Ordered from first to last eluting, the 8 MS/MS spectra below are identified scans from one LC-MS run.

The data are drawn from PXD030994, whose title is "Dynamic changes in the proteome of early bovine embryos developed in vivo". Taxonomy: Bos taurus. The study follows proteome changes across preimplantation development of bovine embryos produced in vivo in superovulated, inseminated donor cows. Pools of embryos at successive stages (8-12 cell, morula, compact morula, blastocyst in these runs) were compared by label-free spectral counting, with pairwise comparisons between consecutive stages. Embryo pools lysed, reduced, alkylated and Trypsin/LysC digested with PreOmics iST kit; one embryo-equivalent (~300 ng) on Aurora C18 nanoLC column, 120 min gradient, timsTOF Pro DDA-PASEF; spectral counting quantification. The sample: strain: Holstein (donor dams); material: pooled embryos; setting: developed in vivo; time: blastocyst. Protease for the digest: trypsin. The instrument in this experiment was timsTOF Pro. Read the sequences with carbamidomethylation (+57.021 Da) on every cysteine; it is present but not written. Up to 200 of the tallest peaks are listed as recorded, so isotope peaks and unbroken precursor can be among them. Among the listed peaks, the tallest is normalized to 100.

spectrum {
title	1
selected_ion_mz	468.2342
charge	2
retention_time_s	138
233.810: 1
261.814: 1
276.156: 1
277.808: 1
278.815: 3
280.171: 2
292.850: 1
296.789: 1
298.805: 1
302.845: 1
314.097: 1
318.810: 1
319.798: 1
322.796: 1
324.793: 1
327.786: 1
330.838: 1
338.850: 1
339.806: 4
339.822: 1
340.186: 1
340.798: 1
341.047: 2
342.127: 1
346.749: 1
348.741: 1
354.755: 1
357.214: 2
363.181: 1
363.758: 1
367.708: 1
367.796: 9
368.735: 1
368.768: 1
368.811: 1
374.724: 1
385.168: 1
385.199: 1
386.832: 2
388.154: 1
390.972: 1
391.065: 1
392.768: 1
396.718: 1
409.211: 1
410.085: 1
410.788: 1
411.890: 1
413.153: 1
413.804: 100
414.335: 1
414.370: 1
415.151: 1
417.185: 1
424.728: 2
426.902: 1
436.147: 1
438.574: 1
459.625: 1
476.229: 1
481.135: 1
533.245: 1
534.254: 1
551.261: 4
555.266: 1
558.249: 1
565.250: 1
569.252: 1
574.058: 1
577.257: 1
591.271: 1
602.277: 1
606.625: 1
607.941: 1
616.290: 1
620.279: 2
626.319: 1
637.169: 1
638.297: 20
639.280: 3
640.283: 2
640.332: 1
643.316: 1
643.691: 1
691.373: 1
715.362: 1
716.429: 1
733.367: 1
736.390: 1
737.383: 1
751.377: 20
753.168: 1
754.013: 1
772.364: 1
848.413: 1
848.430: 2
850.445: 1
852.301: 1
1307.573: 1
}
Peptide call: SPISSTSEK
P(correct): 0.99
Lower-ranked matches: none close
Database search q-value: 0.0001
Species: Bos taurus
Interpreted peaks:
m/z 276.156: y2
m/z 363.181: y3
m/z 385.199: b4
m/z 424.728: y8^2+
m/z 533.245: y5-H2O
m/z 534.254: y5-H2O isotope
m/z 551.261: y5
m/z 555.266: b6-H2O
m/z 620.279: y6-H2O
m/z 638.297: y6
m/z 733.367: y7-H2O
m/z 751.377: y7
m/z 848.430: y8

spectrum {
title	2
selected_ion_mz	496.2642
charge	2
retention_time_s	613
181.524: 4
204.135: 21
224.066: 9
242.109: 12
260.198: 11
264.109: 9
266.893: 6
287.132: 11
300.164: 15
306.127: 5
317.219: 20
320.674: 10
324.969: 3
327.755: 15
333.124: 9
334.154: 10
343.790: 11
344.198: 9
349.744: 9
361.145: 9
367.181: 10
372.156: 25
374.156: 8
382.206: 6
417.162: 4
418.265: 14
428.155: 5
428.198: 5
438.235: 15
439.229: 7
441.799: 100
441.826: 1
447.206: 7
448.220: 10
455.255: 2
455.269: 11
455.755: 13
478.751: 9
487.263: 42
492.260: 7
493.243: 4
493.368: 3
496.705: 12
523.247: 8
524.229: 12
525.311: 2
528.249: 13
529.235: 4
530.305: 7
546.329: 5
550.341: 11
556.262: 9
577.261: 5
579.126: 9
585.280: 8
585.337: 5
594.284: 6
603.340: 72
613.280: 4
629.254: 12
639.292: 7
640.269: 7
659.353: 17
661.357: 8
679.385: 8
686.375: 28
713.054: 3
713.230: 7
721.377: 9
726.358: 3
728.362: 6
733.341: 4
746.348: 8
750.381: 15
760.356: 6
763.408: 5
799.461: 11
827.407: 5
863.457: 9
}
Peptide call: QLM(ox)GQTLGK
P(correct): 0.99
Lower-ranked matches: none close
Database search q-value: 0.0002
Species: Bos taurus
Interpreted peaks:
m/z 204.135: y2
m/z 287.132: int GQT
m/z 317.219: y3
m/z 333.124: int M(ox)GQ
m/z 367.181: y7-NH3^2+
m/z 372.156: b3-NH3
m/z 382.206: b4-CH4SO
m/z 418.265: y4
m/z 428.198: b4-H2O
m/z 487.263: p-H2O^2+
m/z 546.329: y5
m/z 556.262: b5-H2O
m/z 585.337: y6-H2O
m/z 603.340: y6
m/z 733.341: y7-NH3
m/z 750.381: y7
m/z 799.461: y8-CH4SO
m/z 827.407: b8-H2O
m/z 863.457: y8

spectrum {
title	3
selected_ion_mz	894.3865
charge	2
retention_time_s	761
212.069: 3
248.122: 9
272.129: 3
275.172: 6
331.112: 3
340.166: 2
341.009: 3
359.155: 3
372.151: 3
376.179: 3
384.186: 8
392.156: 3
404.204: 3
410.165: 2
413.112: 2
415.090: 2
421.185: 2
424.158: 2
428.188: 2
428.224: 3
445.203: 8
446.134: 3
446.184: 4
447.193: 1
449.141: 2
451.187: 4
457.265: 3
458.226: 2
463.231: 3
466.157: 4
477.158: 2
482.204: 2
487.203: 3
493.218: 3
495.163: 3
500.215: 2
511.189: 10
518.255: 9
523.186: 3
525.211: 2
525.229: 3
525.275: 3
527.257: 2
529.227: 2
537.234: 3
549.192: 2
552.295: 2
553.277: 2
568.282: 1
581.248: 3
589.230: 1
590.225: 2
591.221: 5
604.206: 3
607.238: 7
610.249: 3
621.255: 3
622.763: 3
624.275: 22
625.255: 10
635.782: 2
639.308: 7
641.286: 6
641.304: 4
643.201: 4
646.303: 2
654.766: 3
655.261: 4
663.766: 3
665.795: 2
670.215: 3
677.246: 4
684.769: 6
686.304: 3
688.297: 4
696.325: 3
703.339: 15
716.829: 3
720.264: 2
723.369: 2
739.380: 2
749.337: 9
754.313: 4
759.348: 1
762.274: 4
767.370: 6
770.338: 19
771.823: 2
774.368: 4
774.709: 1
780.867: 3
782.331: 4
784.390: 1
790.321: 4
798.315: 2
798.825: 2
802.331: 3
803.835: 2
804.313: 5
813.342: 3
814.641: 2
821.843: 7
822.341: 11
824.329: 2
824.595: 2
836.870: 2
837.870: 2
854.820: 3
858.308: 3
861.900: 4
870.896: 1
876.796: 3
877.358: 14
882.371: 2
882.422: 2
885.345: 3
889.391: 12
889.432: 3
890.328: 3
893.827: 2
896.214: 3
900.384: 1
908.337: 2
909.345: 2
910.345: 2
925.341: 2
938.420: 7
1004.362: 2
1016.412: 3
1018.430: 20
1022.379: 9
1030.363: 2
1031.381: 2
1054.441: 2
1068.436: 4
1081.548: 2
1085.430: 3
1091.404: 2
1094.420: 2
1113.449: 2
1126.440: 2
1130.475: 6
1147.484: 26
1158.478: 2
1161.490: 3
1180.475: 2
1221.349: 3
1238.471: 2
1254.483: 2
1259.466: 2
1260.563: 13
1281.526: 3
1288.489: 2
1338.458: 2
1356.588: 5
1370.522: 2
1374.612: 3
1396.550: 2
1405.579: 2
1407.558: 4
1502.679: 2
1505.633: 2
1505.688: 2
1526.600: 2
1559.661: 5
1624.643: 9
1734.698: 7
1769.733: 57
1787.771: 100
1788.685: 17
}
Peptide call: NNGQNLEEDAGQNEQK
P(correct): 0.99
Lower-ranked matches: none close
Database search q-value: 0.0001
Species: Bos taurus
Interpreted peaks:
m/z 212.069: b2-NH3
m/z 275.172: y2
m/z 372.151: int QNE
m/z 445.203: y8^2+
m/z 487.203: int LEED
m/z 511.189: b5-NH3
m/z 518.255: y4
m/z 624.275: b6-NH3
m/z 641.304: b6
m/z 646.303: y5
m/z 686.304: y6-NH3
m/z 703.339: y6
m/z 770.338: b7
m/z 771.823: y14-NH3^2+
m/z 774.368: y7
m/z 882.371: b8-NH3
m/z 889.391: y8
m/z 1018.430: y9
m/z 1068.436: b10-NH3
m/z 1085.430: b10
m/z 1130.475: y10-NH3
m/z 1147.484: y10
m/z 1260.563: y11
m/z 1356.588: y12-H2O
m/z 1374.612: y12
m/z 1502.679: y13
m/z 1559.661: y14
m/z 1624.643: b15-NH3
m/z 1787.771: p

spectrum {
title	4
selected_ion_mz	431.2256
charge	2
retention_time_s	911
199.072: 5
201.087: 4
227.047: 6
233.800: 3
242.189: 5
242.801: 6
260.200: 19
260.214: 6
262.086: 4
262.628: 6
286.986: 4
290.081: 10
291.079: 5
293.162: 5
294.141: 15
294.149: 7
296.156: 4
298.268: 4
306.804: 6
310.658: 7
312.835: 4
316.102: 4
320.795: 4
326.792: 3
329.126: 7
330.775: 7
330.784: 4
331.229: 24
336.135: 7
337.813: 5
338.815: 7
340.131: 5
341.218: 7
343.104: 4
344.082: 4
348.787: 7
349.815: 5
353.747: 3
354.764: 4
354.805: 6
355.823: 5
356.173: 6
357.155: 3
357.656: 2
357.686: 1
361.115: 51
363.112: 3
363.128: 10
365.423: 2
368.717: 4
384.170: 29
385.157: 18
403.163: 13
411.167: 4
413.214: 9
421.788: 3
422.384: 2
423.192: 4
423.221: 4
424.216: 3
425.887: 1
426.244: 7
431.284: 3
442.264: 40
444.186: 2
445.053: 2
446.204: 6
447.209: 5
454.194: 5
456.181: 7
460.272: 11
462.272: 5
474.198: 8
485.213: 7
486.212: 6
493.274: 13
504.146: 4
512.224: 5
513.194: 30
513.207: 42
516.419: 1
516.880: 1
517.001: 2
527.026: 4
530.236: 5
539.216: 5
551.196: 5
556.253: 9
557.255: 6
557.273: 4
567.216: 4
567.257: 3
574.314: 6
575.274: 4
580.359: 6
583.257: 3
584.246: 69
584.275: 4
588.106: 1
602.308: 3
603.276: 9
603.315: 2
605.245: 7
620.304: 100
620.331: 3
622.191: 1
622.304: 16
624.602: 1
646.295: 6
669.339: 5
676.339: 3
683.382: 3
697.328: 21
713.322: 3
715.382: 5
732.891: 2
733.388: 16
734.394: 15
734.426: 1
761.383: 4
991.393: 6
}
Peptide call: QLCEALK
P(correct): 0.99
Lower-ranked matches: none close
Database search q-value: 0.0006
Species: Bos taurus
Interpreted peaks:
m/z 201.087: int EA
m/z 260.200: y2
m/z 262.086: int CE-CO
m/z 290.081: int CE
m/z 310.658: y5^2+
m/z 331.229: y3
m/z 343.104: int CEA-H2O
m/z 361.115: int CEA
m/z 384.170: b3-H2O
m/z 385.157: b3-NH3
m/z 403.163: int LCE
m/z 442.264: y4-H2O
m/z 460.272: y4
m/z 474.198: int LCEA
m/z 513.207: b4-H2O
m/z 584.246: b5-H2O
m/z 602.308: y5-H2O
m/z 603.276: y5-NH3
m/z 603.315: y5-H2O isotope
m/z 620.304: y5
m/z 697.328: b6-H2O
m/z 715.382: y6-H2O
m/z 733.388: y6
m/z 734.394: y6 isotope

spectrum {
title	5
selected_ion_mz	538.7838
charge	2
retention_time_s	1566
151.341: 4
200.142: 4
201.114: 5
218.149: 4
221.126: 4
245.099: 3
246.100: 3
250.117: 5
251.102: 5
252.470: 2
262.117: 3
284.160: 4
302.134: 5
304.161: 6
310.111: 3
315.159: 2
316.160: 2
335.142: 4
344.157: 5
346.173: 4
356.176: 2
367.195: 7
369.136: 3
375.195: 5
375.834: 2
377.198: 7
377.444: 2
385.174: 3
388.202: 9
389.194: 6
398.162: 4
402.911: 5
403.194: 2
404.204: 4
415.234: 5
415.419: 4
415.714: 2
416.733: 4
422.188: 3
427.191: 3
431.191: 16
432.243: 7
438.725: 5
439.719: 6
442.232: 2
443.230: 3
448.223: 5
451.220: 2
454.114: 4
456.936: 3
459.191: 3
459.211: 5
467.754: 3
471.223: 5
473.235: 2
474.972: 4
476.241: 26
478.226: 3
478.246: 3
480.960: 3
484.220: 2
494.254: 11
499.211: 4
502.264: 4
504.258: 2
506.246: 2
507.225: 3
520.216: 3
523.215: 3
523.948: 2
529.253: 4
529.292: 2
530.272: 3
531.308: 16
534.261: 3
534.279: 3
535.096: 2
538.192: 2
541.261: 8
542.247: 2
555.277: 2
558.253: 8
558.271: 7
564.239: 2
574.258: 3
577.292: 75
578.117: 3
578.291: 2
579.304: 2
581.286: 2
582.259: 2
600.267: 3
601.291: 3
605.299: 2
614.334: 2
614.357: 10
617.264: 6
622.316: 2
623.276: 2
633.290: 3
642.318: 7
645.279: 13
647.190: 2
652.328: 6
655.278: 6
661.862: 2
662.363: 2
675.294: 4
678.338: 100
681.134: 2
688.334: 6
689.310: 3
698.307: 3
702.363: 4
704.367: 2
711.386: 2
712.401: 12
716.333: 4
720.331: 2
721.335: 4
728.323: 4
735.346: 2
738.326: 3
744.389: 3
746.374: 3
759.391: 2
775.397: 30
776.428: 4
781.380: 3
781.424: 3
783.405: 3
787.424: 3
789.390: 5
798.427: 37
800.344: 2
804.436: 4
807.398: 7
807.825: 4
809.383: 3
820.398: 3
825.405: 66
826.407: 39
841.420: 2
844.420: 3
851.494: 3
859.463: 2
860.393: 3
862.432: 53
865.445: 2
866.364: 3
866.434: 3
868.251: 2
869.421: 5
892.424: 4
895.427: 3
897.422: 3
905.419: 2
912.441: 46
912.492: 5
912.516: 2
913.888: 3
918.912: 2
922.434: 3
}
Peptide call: TISPM(ox)VVDAK
P(correct): 0.99
Lower-ranked matches: none close
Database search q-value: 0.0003
Species: Bos taurus
Interpreted peaks:
m/z 218.149: y2
m/z 284.160: b3-H2O
m/z 388.202: y7^2+
m/z 431.191: int SPM(ox)V
m/z 432.243: y4
m/z 443.230: int PM(ox)VV
m/z 530.272: p-NH3^2+
m/z 531.308: y5
m/z 558.253: int PM(ox)VVD
m/z 678.338: y6
m/z 744.389: b7
m/z 775.397: y7
m/z 798.427: y8-CH4SO
m/z 841.420: b8-H2O
m/z 844.420: y8-H2O
m/z 862.432: y8
m/z 912.441: b9-H2O

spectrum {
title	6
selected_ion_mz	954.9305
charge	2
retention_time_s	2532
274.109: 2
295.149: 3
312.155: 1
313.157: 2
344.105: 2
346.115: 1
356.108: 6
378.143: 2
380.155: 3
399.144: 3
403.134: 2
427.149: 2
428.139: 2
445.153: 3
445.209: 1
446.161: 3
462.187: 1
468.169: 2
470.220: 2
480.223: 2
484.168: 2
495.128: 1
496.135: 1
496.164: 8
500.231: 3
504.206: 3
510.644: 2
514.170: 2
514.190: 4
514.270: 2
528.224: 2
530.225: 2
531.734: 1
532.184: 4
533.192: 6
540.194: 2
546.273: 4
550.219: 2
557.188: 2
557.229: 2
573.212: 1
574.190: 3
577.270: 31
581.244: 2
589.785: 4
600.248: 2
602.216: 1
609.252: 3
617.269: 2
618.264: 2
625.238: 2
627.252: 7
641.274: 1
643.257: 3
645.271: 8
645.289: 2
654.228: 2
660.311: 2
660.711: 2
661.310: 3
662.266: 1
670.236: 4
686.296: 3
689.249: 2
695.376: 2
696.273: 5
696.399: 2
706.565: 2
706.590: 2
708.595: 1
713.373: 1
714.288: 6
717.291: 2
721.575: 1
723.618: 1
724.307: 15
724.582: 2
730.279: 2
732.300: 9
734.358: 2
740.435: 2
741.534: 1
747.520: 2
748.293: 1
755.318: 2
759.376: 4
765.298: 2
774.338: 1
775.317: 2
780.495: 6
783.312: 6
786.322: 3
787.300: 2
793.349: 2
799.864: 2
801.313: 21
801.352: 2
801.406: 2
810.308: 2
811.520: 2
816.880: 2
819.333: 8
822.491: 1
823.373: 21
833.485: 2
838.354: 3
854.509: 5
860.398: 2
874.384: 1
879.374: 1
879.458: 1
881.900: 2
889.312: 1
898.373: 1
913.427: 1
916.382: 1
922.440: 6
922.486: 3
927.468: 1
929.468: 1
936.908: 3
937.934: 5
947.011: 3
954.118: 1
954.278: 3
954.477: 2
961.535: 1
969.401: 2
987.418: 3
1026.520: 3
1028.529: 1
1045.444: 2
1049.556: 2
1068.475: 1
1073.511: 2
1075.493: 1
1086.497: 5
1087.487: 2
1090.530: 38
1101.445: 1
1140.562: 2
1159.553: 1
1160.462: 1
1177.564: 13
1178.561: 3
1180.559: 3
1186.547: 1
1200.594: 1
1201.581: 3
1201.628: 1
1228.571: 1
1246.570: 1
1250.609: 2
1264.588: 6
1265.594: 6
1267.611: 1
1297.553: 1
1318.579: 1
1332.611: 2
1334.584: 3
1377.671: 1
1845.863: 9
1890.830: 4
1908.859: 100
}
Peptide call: EEDASLSSPAVVM(ox)PTM(ox)GR
P(correct): 0.99
Lower-ranked matches: none close
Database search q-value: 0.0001
Species: Bos taurus
Interpreted peaks:
m/z 356.108: b3-H2O
m/z 427.149: b4-H2O
m/z 445.153: b4
m/z 445.209: int VM(ox)PT
m/z 480.223: y4
m/z 514.170: b5-H2O
m/z 514.270: int PAVVM(ox)
m/z 532.184: b5
m/z 577.270: y5
m/z 617.269: a6
m/z 627.252: b6-H2O
m/z 645.271: b6
m/z 660.311: y6-CH4SO
m/z 714.288: b7-H2O
m/z 724.307: y6
m/z 732.300: b7
m/z 759.376: y15-H2O^2+
m/z 801.313: b8-H2O
m/z 816.880: y16-H2O^2+
m/z 819.333: b8
m/z 823.373: y7
m/z 881.900: y17-NH3^2+
m/z 898.373: b9-H2O
m/z 916.382: b9
m/z 922.440: y8
m/z 969.401: b10-H2O
m/z 987.418: b10
m/z 1068.475: b11-H2O
m/z 1073.511: y10-NH3
m/z 1086.497: b11
m/z 1090.530: y10
m/z 1159.553: y11-H2O
m/z 1177.564: y11
m/z 1178.561: y11 isotope
m/z 1200.594: y12-CH4SO
m/z 1246.570: y12-H2O
m/z 1264.588: y12
m/z 1265.594: y12 isotope
m/z 1377.671: y13
m/z 1908.859: p

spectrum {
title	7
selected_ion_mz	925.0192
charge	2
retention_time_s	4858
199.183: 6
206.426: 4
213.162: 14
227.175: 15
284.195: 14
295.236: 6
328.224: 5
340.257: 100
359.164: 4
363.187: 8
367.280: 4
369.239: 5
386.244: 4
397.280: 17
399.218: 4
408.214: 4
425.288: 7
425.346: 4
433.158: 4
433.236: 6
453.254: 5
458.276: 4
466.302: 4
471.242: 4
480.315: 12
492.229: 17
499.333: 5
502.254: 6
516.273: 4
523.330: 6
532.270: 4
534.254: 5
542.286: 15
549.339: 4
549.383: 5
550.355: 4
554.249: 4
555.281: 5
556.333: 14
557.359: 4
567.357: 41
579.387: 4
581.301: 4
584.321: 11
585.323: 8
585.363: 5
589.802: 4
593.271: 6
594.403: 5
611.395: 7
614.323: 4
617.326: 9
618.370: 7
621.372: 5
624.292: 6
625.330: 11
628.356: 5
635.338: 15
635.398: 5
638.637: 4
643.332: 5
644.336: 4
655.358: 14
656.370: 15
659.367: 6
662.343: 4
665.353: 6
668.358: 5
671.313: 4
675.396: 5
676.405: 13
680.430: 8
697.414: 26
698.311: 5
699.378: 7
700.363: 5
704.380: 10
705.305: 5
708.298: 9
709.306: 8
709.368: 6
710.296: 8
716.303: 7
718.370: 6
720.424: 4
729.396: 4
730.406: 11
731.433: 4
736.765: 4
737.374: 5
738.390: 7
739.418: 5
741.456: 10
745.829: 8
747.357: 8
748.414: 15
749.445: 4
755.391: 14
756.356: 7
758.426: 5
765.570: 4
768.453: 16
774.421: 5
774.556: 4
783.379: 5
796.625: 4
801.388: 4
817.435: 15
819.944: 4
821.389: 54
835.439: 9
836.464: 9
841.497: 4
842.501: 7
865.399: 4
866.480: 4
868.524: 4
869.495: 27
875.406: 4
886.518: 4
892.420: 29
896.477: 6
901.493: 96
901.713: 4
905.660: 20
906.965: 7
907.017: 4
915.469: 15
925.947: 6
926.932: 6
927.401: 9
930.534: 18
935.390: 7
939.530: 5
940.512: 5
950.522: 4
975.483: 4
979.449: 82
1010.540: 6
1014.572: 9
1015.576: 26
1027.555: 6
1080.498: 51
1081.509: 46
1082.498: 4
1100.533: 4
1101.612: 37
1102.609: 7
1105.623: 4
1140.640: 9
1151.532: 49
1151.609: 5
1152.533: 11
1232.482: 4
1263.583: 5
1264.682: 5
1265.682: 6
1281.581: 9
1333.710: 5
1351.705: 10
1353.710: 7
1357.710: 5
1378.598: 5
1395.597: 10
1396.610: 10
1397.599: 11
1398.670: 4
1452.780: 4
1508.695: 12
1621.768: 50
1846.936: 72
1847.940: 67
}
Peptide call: VLAITSYSIPESIQSLK
P(correct): 0.99
Lower-ranked matches: none close
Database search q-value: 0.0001
Species: Bos taurus
Interpreted peaks:
m/z 213.162: b2
m/z 284.195: b3
m/z 397.280: b4
m/z 480.315: b5-H2O
m/z 557.359: a6
m/z 567.357: b6-H2O
m/z 585.363: b6
m/z 675.396: y6
m/z 718.370: y13-NH3^2+
m/z 720.424: a7
m/z 730.406: b7-H2O
m/z 748.414: b7
m/z 774.421: y14-H2O^2+
m/z 817.435: b8-H2O
m/z 835.439: b8
m/z 866.480: y16-H2O^2+
m/z 901.493: y8
m/z 930.534: b9-H2O
m/z 1014.572: y9
m/z 1101.612: y10
m/z 1102.609: y10 isotope
m/z 1264.682: y11
m/z 1265.682: y11 isotope
m/z 1333.710: y12-H2O
m/z 1351.705: y12
Probably co-isolated: ILLLDEATSALDTESEK (2+, m/z 924.47): b2 227.175, b3 340.257, y3 363.187, y4 492.229, y5 593.271, b6 697.414, y6 708.298, y7 821.389, b8 869.495, y8 892.420, y9 979.449, b10 1027.555, y10 1080.498, b11 1140.640, y11 1151.532, y13 1395.597, y14 1508.695, y15 1621.768

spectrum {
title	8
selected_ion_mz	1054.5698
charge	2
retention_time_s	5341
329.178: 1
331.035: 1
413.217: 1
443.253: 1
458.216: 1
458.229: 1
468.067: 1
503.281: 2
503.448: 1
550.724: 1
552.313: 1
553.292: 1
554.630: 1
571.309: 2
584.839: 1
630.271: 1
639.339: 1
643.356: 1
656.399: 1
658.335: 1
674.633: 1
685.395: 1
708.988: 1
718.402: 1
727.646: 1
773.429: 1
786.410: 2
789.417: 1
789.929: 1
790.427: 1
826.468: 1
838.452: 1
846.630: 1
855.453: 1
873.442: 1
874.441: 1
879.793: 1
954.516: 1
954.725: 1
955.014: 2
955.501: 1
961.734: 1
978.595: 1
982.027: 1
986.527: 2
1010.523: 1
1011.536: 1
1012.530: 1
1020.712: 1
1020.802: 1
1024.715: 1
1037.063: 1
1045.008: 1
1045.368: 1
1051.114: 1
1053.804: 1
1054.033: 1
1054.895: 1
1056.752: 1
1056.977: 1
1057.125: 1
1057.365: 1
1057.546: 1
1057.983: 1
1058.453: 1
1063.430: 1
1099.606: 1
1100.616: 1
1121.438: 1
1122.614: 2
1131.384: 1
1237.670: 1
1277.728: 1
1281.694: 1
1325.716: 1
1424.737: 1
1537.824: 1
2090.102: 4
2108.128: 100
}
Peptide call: SLQELLSTHLLSPWGAEVK
P(correct): 0.90
Lower-ranked matches: none close
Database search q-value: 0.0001
Species: Bos taurus
Interpreted peaks:
m/z 329.178: b3
m/z 458.216: b4
m/z 503.281: y5
m/z 553.292: b5-H2O
m/z 571.309: b5
m/z 786.410: y7
m/z 855.453: b8-NH3
m/z 873.442: y8
m/z 874.441: y8 isotope
m/z 954.516: y17^2+
m/z 986.527: y9
m/z 1099.606: y10
m/z 1100.616: y10 isotope
m/z 1122.614: b10
m/z 1424.737: y13
m/z 1537.824: y14
m/z 2108.128: p